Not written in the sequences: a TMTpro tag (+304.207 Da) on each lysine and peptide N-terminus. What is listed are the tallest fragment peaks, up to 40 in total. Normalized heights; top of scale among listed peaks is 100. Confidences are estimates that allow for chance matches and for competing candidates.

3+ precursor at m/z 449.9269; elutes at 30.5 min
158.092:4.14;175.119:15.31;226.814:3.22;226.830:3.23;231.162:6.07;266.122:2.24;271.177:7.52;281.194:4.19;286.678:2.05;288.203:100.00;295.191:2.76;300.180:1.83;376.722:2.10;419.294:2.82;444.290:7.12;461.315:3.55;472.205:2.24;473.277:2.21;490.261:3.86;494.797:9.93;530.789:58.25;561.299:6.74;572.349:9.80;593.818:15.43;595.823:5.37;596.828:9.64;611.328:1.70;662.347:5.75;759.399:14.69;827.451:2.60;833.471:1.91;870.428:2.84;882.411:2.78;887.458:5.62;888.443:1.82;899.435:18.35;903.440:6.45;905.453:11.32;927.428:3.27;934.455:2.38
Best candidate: RQPTASDLR 99%
PTMs: only the fixed ones | Chemical formula: C50[13C]7H99N17[15N]2O18 | Theoretical neutral mass: 1346.7591 Da | Matched intensity: 68% | Bond coverage: 8 of 8 | Observed mass: 1346.759 Da | Residues whose order the peaks leave open: none
What each peak is:
* 158.092 = y1-NH3
* 175.119 = y1
* 231.162 = b1^2+
* 271.177 = y2-NH3
* 286.678 = b2-NH3^2+
* 288.203 = y2
* 295.191 = b2^2+
* 461.315 = b1
* 472.205 = PTASD internal
* 473.277 = b6^2+
* 490.261 = y4
* 530.789 = b7^2+
* 561.299 = y5
* 572.349 = b2-NH3
* 662.347 = y6
* 759.399 = y7
* 870.428 = y8-NH3
* 887.458 = y8

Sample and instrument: The proteins underwent trypsin digestion. Instrument for these spectra: Orbitrap Fusion Lumos.